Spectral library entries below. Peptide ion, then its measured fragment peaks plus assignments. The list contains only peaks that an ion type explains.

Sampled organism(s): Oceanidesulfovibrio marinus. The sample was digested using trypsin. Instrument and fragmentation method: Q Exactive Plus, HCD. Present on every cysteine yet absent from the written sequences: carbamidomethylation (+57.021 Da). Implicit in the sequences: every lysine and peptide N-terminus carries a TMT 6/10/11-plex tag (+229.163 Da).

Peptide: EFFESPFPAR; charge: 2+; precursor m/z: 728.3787
    moz=120.08 | h=57.90 | label=imm(F)
    moz=169.10 | h=17.80 | label=int(PA)
    moz=175.12 | h=100.00 | label=y1
    moz=230.17 | h=88.22 | label=tag ion
    moz=326.18 | h=77.91 | label=y3-NH3
    moz=331.22 | h=27.79 | label=a1
    moz=343.21 | h=24.37 | label=y3
    moz=359.21 | h=65.53 | label=b1
    moz=506.28 | h=28.75 | label=b2
    moz=587.33 | h=14.35 | label=y5
    moz=653.35 | h=18.15 | label=b3
    moz=674.36 | h=62.17 | label=y6
    moz=719.37 | h=18.01 | label=precursor-H2O++
    moz=782.39 | h=48.32 | label=b4
    moz=851.41 | h=11.36 | label=b5-H2O
    moz=869.42 | h=40.27 | label=b5
    moz=950.47 | h=20.29 | label=y8
    moz=1085.55 | h=15.73 | label=a7
    moz=1097.54 | h=37.52 | label=y9
    moz=1113.54 | h=36.39 | label=b7
ID confidence: 0.99

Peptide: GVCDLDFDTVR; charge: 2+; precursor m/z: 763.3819
    moz=120.08 | h=26.80 | label=imm(F)
    moz=158.09 | h=9.60 | label=y1-NH3
    moz=175.12 | h=75.43 | label=y1
    moz=201.12 | h=6.21 | label=int(TV)
    moz=230.17 | h=54.70 | label=tag ion
    moz=257.16 | h=8.92 | label=y2-NH3
    moz=274.19 | h=7.90 | label=y2
    moz=287.19 | h=18.54 | label=b1
    moz=358.26 | h=13.67 | label=a2
    moz=375.23 | h=100.00 | label=y3
    moz=386.26 | h=20.79 | label=b2
    moz=546.29 | h=7.68 | label=b3
    moz=637.33 | h=70.16 | label=y5
    moz=661.32 | h=56.41 | label=b4
    moz=754.37 | h=12.66 | label=precursor-H2O++
    moz=774.40 | h=8.15 | label=b5
    moz=865.44 | h=33.45 | label=y7
    moz=889.43 | h=64.49 | label=b6
    moz=1140.49 | h=8.75 | label=y9
    moz=1151.52 | h=34.91 | label=b8
    moz=1252.57 | h=6.55 | label=b9
ID confidence: 0.99